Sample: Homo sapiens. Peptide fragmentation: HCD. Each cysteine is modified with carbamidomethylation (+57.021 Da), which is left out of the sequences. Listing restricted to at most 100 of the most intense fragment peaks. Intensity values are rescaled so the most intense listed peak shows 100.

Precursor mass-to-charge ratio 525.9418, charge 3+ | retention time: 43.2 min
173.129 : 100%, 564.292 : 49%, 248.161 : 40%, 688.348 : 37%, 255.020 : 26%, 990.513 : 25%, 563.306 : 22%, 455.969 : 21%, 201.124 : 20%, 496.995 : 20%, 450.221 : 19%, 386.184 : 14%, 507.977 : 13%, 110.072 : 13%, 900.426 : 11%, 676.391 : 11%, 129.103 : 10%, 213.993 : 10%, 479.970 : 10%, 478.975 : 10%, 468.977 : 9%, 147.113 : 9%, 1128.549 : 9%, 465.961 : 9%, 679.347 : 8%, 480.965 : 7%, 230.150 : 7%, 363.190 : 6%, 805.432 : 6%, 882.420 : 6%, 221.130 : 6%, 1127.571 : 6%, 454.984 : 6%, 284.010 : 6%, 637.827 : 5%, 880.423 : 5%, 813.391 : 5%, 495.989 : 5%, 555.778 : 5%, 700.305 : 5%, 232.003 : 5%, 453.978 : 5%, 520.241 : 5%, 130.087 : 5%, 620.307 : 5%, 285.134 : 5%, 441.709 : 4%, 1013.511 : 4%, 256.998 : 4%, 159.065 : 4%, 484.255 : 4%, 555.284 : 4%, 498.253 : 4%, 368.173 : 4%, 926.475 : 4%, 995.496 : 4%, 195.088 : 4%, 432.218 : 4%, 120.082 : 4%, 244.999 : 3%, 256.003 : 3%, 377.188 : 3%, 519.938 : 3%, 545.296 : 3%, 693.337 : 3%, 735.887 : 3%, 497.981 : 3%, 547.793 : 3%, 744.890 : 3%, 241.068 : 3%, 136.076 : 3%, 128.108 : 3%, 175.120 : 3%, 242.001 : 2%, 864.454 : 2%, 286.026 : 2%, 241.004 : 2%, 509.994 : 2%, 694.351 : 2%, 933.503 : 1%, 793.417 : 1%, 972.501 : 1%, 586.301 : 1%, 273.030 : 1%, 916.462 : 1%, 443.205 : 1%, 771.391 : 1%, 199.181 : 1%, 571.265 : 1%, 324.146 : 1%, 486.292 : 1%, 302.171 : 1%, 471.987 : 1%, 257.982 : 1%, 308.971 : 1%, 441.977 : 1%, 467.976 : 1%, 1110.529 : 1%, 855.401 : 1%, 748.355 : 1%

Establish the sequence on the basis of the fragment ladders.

Precursor record: m/z 525.9418 | charge 3+ | neutral mass 1574.804 Da.

In the y series, reading runs from the C-terminus and begins at water plus a proton (19.018):
y1 147.113: +128.095 = K
y2 248.161: +101.048 = T
y3 363.190: +115.029 = D
y4 450.221: +87.031 = S
y5 563.306: +113.085 = L/I
y6 676.391: +113.085 = L/I
y7 805.432: +129.041 = E
y8 933.503: +128.071 = Q
y9 990.513: +57.010 = G
y10 1127.571: +137.058 = H
Final y -> MH+: 448.24 = residues left unassigned

From the N-terminus, the b series, with one proton (1.007) as its origin:
b2 201.124: +200.117 = possibly L/I + S, or T + V (order not shown)
b3 302.171: +101.047 = T
b5 586.301: +284.130 = possibly F + H (order not shown)
b 900.426: +314.125 = possibly Q + W (order not shown)
b 1013.511: +113.085 = L/I

Between the cleavages of b 302.171 and y 1127.571, by the precursor mass: 147.08 = F

Result: [gap 200.117]TFHGQELLSDTK, incomplete where a mass is shown. Mass does not tell L from I, so L stands for either.

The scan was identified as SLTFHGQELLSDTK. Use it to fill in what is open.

200.117 Da is SL, whose residues add up to 200.116.
Its calculated mass is 1574.794 Da, and the precursor gives 1574.804.

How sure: 0.99
Annotation:
147.113 y1+
248.161 y2+
363.190 y3+
450.221 y4+
563.306 y5+
676.391 y6+
805.432 y7+
933.503 y8+
990.513 y9+
1127.571 y10+
564.292 y10++
637.827 y11++
688.348 y12++
744.890 y13++
201.124 b2+
302.171 b3+
586.301 b5+
900.426 b8+
1013.511 b9+
129.103 y1-H2O+
130.087 y1-NH3+
230.150 y2-H2O+
545.296 y5-H2O+
916.462 y8-NH3+
972.501 y9-H2O+
555.778 y10-NH3++
679.347 y12-H2O++
735.887 y13-H2O++
377.188 b7-H2O++
882.420 b8-H2O+
441.709 b8-H2O++
995.496 b9-H2O+
498.253 b9-H2O++
555.284 b10-NH3++
173.129 a2+
519.938 precursor-H2O+++
195.088 int HG
285.134 int FH
368.173 int TFH-H2O
386.184 int TFH
443.205 int TFHG
110.072 Imm-H
120.082 Imm-F